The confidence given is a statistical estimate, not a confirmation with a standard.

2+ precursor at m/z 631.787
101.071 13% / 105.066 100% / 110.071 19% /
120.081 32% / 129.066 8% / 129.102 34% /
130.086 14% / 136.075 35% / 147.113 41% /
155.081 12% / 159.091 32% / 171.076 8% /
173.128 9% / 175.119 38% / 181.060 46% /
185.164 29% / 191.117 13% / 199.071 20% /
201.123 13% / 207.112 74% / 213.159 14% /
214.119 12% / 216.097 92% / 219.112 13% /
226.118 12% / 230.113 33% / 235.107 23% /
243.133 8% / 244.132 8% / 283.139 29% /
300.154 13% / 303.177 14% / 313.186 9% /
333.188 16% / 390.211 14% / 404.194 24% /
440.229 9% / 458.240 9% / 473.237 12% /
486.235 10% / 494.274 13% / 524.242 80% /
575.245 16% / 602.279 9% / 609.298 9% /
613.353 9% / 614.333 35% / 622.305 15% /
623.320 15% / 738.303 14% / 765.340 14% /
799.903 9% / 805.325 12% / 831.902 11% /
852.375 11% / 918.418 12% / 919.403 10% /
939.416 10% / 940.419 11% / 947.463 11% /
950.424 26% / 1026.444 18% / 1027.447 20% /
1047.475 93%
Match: SQPGQYEYYK (99%)
Formula: C58H79N13O19
Theoretical neutral mass: 1261.5615 Da
Matched intensity: 37%
Measured neutral mass: 1261.559 Da
Order not shown by the fragments: S1-Q2, G4-Q5
Peak assignments: 101.071 = imm(Q), 129.102 = y1-H2O, 130.086 = y1-NH3, 136.075 = imm(Y), 147.113 = y1, 199.071 = b2-NH3, 216.097 = b2, 283.139 = int. QPG, 473.237 = y3, 524.242 = y8^2+, 575.245 = int. PGQYE, 602.279 = y4, 738.303 = int. PGQYEY, 765.340 = y5, 950.424 = y7, 1047.475 = y8
Likely interfering peptide: SFSSGGEDGYVR [z=2] - 175.119 = y1, 235.107 = b2, 494.274 = y4, 609.298 = y5, 939.416 = y9, 1026.444 = y10

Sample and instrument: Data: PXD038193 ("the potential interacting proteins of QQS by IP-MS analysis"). Sample from Arabidopsis thaliana. The study looks for proteins that interact with QQS in Arabidopsis anthers at flower stages 12-15. Anthers from plants overexpressing tagged QQS (35S:QQS-Flag or 35S:QQS-GFP) and from wild type were immunoprecipitated with anti-FLAG or anti-GFP and analysed by MS. Wild type serves as the background control for each tag. Anthers at flower stages 12-15 were collected; proteins were immunoprecipitated via the FLAG or GFP tag and analysed by LC-MS/MS on an LTQ instrument. The sample: material: anthers; time: flower stage 12-15; genotype: QQS overexpression (35S:QQS-GFP); extract: anti-GFP immunoprecipitation. The digest was prepared with trypsin. Tandem mass spectra were obtained on LTQ by means of HCD fragmentation.